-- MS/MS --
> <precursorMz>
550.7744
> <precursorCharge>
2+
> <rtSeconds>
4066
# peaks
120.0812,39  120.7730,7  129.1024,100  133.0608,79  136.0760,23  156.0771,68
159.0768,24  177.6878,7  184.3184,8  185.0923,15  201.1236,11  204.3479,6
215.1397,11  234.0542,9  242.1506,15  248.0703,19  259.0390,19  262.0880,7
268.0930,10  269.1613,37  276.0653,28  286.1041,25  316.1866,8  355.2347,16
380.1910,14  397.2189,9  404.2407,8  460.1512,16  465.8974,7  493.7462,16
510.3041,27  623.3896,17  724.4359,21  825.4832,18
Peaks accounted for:
156.0771 → y1
269.1613 → y2
397.2189 → y3
510.3041 → y4
623.3896 → y5
724.4359 → y6
825.4832 → y7
276.0653 → b2
380.1910 → y3-NH3
404.2407 → y7-H2O²⁺
460.1512 → b4-H2O
248.0703 → a2
316.1866 → internal TTI
355.2347 → internal ILQ
Rank 1: DC(+57.02)TTILQLH (prob. 99%)
Elemental formula: C46H77N13O16S
Backbone bonds with an ion: 7 of 8
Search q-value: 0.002
Measured neutral mass: 1099.534 Da

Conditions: Enzymatic digestion was performed using Asp-N. The mass spectrometer used was Orbitrap Exploris 480, with HCD as the fragmentation method.